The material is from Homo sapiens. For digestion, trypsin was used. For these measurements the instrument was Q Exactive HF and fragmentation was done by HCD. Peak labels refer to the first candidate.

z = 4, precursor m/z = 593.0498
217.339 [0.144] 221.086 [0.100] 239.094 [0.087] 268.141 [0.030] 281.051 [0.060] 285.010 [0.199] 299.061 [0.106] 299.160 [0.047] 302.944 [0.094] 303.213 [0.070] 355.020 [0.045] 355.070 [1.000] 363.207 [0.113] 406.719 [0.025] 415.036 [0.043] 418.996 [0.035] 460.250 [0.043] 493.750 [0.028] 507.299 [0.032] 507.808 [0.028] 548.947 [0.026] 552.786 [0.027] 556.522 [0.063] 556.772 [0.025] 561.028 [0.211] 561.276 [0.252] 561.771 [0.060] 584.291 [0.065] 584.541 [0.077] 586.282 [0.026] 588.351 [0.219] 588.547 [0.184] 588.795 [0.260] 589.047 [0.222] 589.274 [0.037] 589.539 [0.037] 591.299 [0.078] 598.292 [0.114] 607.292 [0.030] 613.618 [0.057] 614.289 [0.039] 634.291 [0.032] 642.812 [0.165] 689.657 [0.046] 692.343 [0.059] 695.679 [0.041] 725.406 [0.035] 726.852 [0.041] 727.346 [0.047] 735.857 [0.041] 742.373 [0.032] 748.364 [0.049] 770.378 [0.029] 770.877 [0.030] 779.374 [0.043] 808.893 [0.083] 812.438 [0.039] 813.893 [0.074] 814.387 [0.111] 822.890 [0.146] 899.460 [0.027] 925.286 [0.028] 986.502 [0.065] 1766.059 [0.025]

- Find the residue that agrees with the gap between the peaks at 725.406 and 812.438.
  The residue mass of serine (S) is 87.032, which matches the gap of 87.032.

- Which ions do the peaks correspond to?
  precursor-NH3 4+	588.795
precursor-NH3 4+ isotope	589.047
y5	588.351
precursor-H2O 4+	588.547
b11 2+	642.812
b15 2+	822.890
b5	598.292
y6 2+	363.207
b15-NH3 2+	814.387
y16 3+	591.299
b15-H2O 2+	813.893
y2	303.213
y9	986.502
b12 2+	692.343
b17 3+	613.618
b6	727.346
b19 3+	689.657
b14 2+	779.374
y19 3+	695.679
b13 2+	735.857
b13-H2O 2+	726.852
y7	812.438
y6	725.406
b11-NH3 2+	634.291
b14-H2O 2+ isotope	770.877
b2-NH3	268.141
b10 2+	607.292
b14-H2O 2+	770.378
y9 2+	493.750
y8	899.460
y7 2+	406.719

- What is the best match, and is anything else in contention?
  QRPSEERICNAVSSSHGLDRK
Confidence: confident

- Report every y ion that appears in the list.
  y2, y5, y6, y7, y8, y9, y16 and y19.

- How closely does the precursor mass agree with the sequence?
  Calc. m/z 593.0489, error +1.5 ppm.

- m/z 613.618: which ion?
  The signal at m/z 613.618 corresponds to b17 3+, namely the first 17 residues (QRPSEERICNAVSSSHG), charge 3+.